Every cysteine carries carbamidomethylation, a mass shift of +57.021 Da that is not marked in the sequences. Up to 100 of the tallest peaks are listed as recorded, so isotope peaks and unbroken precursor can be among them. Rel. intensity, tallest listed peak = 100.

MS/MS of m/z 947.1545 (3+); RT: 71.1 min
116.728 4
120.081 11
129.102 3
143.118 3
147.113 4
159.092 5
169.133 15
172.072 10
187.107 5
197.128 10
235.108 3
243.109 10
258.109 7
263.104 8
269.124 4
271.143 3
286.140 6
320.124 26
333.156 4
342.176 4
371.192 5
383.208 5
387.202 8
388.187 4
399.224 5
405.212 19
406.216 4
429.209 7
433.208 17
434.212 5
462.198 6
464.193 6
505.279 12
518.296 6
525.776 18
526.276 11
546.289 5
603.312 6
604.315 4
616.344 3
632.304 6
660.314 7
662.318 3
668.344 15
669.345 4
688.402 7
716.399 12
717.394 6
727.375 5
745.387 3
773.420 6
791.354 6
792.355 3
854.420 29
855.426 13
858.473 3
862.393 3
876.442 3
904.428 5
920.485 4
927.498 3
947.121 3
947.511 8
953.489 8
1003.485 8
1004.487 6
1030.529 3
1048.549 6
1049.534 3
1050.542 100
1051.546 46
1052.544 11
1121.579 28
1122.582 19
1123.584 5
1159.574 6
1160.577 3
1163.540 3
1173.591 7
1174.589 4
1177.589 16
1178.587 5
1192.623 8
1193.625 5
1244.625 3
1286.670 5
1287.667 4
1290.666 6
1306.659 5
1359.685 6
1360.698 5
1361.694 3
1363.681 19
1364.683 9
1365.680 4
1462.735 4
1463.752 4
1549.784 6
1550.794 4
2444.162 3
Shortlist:
1. FDGILGLGFQEISVGNAAPVWYNMLK (99%)
Mods: none
Elemental formula: C133H199N31O36S
Theoretical neutral mass: 2838.4415 Da
Bonds covered: 22 of 25
Annotation: 120.081 Imm-F, 129.102 y1-H2O, 147.113 y1, 159.092 Imm-W, 169.133 internal PV-CO, 172.072 internal GN, 187.107 internal SV, 197.128 internal PV, 235.108 a2, 243.109 internal GNA, 258.109 internal QE, 263.104 b2, 286.140 internal DGI, 320.124 b3, 333.156 internal GFQ, 342.176 internal VGNA, 371.192 internal QEI, 383.208 internal PVW, 399.224 internal DGIL, 405.212 a4, 406.216 a4 M+1, 433.208 b4, 434.212 b4 M+1, 462.198 internal GFQE, 464.193 internal WYN, 505.279 y4, 518.296 a5, 525.776 y8++, 526.276 y8++ M+1, 546.289 b5, 603.312 b6, 604.315 b6 M+1, 660.314 internal PVWYN, 668.344 y5, 669.345 y5 M+1, 688.402 a7, 716.399 b7, 773.420 b8, 791.354 internal PVWYNM, 792.355 internal PVWYNM M+1, 854.420 y6, 855.426 y6 M+1, 920.485 b9, 953.489 y7, 1030.529 b10-H2O, 1048.549 b10, 1050.542 y8, 1051.546 y8 M+1, 1052.544 y8 M+2, 1121.579 y9, 1122.582 y9 M+1, 1123.584 y9 M+2, 1159.574 b11-H2O, 1160.577 b11-H2O M+1, 1177.589 b11, 1178.587 b11 M+1, 1192.623 y10, 1193.625 y10 M+1, 1290.666 b12, 1306.659 y11, 1359.685 b13-H2O, 1360.698 b13-H2O M+1, 1361.694 b13-H2O M+2, 1363.681 y12, 1364.683 y12 M+1, 1365.680 y12 M+2, 1462.735 y13, 1549.784 y14, 1550.794 y14 M+1

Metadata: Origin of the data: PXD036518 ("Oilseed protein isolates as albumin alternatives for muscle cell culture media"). Experimental condition: organism: Brassica napus; material: rapeseed protein isolate; extract: alkaline extraction, acid precipitation, soluble at pH 7.2, ultrafiltration 3 kDa. Digest: trypsin. Mass spectrometer Orbitrap Exploris 480, fragmentation HCD.